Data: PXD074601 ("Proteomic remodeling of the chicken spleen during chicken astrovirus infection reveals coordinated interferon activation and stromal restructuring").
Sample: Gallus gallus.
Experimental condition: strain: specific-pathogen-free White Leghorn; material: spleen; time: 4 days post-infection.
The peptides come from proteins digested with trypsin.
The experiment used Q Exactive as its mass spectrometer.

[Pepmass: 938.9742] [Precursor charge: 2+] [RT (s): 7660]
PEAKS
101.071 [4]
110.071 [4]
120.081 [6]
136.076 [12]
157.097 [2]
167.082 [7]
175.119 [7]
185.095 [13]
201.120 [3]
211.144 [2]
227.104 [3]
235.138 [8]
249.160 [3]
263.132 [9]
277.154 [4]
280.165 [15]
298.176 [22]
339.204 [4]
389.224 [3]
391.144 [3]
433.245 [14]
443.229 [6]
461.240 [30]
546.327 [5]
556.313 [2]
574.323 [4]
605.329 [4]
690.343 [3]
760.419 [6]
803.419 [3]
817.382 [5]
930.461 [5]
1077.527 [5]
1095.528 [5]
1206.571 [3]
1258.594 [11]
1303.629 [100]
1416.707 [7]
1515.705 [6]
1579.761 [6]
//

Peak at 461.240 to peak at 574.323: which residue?
The difference is 113.083, which corresponds to leucine or isoleucine (L/I), residue mass 113.084.

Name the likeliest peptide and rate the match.
PSIYIPEFIAANQEER - firm, 99%

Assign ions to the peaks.
175.119 y1+
817.382 y7+
930.461 y8+
1077.527 y9+
1206.571 y10+
1303.629 y11+
1416.707 y12+
1579.761 y13+
185.095 b2+
298.176 b3+
461.240 b4+
574.323 b5+
167.082 b2-H2O+
280.165 b3-H2O+
443.229 b4-H2O+
556.313 b5-H2O+
157.097 a2+
433.245 a4+
546.327 a5+
211.144 internal IP
227.104 internal PE
249.160 internal IY-CO
277.154 internal IY
101.071 imm(Q)
120.081 imm(F)
136.076 imm(Y)